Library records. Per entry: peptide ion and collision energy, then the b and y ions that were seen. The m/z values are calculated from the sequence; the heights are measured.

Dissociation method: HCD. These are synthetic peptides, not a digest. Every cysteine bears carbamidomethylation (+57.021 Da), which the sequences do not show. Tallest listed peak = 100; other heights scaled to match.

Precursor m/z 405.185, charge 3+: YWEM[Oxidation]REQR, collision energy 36
175.119 50 y1
294.664 15 y4^2
303.178 100 y2
368.182 11 y5^2
432.220 30 y3
432.703 22 y6^2
525.743 12 y7^2

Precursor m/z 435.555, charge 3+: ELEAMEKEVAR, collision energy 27
175.119 69 y1
243.134 60 b2
246.156 24 y2
301.685 17 y5^2
345.224 23 y3
366.206 19 y6^2
431.726 46 y7^2
467.245 100 y8^2
474.267 42 y4
531.766 81 y9^2
588.308 60 y10^2
602.362 32 y5
731.405 38 y6

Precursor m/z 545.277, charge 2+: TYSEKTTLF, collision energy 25
166.086 34 y1
265.118 37 b2
279.170 6 y2
352.150 3 b3
380.218 1 y3
406.195 1 b7^2
413.221 1 y7^2
462.737 2 b8^2
481.193 1 b4
481.266 1 y4
494.753 4 y8^2
609.361 5 y5
710.336 2 b6
738.403 7 y6
811.383 11 b7
825.435 100 y7
924.467 22 b8
988.499 3 y8

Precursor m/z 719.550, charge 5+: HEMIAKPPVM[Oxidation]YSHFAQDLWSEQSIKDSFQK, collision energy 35
147.113 43 y1
267.109 100 b2
275.171 11 y2
376.701 5 y6^2
398.149 32 b3
404.213 19 b7^2
422.240 5 y3
502.273 4 b9^2
509.272 28 y4
511.233 33 b4
513.248 15 b13^3
540.788 8 y9^2
562.271 7 b14^3
575.791 5 b10^2
582.270 30 b5
585.950 7 b15^3
605.309 11 y10^2
624.299 26 y5
628.636 8 b16^3
648.825 13 y11^2
657.323 8 b11^2
666.978 56 b17^3
700.839 13 b12^2
704.673 12 b18^3
710.365 28 b6
741.865 17 y12^2
752.394 37 y6
769.368 22 b13^2
798.407 9 y13^2
842.902 5 b14^2
865.478 13 y7
878.421 10 b15^2
952.510 26 y8
955.468 7 y16^2
1056.506 6 b18^2
1209.611 10 y10
1296.643 19 y11
1482.722 7 y12

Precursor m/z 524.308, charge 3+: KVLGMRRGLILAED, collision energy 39
134.045 100 y1
228.171 5 b2
263.087 7 y2
334.124 3 y3
341.255 2 b3
421.263 2 b7^2
447.209 1 y4
449.774 7 b8^2
506.316 19 b9^2
562.858 43 b10^2
615.835 7 y11^2
619.400 58 b11^2
654.918 41 b12^2
672.377 44 y12^2
673.377 6 y6
719.440 17 b13^2
721.911 41 y13^2
1011.624 1 b9

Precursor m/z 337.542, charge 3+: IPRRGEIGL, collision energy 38
132.102 33 y1
189.123 7 y2
262.177 8 b4^2
290.688 13 b5^2
355.209 100 b6^2
411.751 4 b7^2
440.262 5 b8^2
709.410 8 b6

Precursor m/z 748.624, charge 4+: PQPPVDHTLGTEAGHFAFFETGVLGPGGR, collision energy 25
175.119 5 y1
193.611 6 y4^2
226.119 71 b2
278.664 6 y6^2
386.215 28 y4
407.233 4 y9^2
436.717 8 b8^2
443.236 100 y5
471.754 9 y10^2
493.259 2 b9^2
513.251 3 b15^3
521.769 8 b10^2
556.320 55 y6
562.274 8 b16^3
585.953 7 b17^3
634.976 11 b18^3
655.389 9 y7
712.410 22 y8
727.013 16 b20^3
727.875 3 y14^2
760.695 7 b21^3
769.373 5 b15^2
771.378 4 b7
779.703 14 b22^3
796.404 4 y15^2
812.725 8 b23^3
813.458 17 y9
850.420 11 b24^3
860.434 7 y17^2
922.793 61 y27^3
942.500 15 y10
951.960 8 b18^2
1025.495 7 b19^2
1089.569 5 y11
1090.016 8 b20^2
1169.050 19 b22^2
1218.585 10 b23^2
1236.637 4 y12
1307.674 4 y13